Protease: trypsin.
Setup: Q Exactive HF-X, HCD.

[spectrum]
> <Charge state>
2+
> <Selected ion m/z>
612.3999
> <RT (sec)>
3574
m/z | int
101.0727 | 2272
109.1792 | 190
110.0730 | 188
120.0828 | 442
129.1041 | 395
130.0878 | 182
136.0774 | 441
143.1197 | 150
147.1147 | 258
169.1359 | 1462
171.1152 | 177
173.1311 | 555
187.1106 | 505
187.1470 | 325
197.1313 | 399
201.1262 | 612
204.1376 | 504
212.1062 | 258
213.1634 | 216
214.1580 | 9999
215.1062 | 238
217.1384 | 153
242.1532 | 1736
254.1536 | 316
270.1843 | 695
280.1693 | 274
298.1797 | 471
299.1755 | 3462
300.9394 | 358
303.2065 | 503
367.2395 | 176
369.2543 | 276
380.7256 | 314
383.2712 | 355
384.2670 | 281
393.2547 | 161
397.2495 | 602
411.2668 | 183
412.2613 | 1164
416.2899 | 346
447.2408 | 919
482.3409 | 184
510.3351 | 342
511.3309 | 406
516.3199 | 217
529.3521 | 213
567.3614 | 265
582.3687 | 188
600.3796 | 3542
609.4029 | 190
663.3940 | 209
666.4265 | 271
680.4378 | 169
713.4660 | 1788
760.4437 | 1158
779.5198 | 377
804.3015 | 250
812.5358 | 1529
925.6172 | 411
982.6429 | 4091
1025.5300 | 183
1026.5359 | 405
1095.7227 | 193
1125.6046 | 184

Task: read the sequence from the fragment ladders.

Neutral precursor mass: 1222.785 Da, from m/z 612.3999 at charge 2+.

y series, C-terminal residue first, counted from water plus a proton (19.018):
y1 147.1147: +128.0969 = K
y2 204.1376: +57.0229 = G
y3 303.2065: +99.0689 = V
y4 416.2899: +113.0834 = L/I
y6 600.3796: +184.0897 = a gap that fits P + S (order open)
y7 713.4660: +113.0864 = L/I
y8 812.5358: +99.0698 = V
y9 925.6172: +113.0814 = L/I
y10 982.6429: +57.0257 = G
y11 1095.7227: +113.0798 = L/I
From the last y ion to the intact peptide (MH+): 128.07 = A with the terminal +57.02

From the N-terminus, the b series, with one proton (1.007) as its origin:
b2 242.1532: +241.1459 = a gap that fits L/I + Q (order open)
b3 299.1755: +57.0223 = G
b4 412.2613: +113.0858 = L/I
b5 511.3309: +99.0696 = V

Putting the steps together: [+57.0215]-ALGLVL{184.0897}LVGK. This is not a full sequence. Each L may be isoleucine.

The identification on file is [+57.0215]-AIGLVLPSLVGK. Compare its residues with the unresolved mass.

The gap of 184.0897 is PS, calculated 184.085.
The whole peptide comes to 1222.765 Da, against 1222.785 measured.

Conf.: fairly confident, 85%
Peak annotations:
ion	m/z
a1	101.0727
y1-H2O	129.1041
y1-NH3	130.0878
internal IG-CO	143.1197
y1	147.1147
internal IG	171.1152
internal SL-CO	173.1311
y2-NH3	187.1106
internal SL	201.1262
y2	204.1376
internal LV	213.1634
a2	214.1580
b2	242.1532
internal GLV	270.1843
internal LPS-H2O	280.1693
internal LPS	298.1797
b3	299.1755
y3	303.2065
internal IGLV	383.2712
a4	384.2670
internal VLPS	397.2495
internal LPSL	411.2668
b4	412.2613
y4	416.2899
b5	511.3309
y6-H2O	582.3687
y6	600.3796
y7	713.4660
y8	812.5358
y9	925.6172
y10	982.6429
y11	1095.7227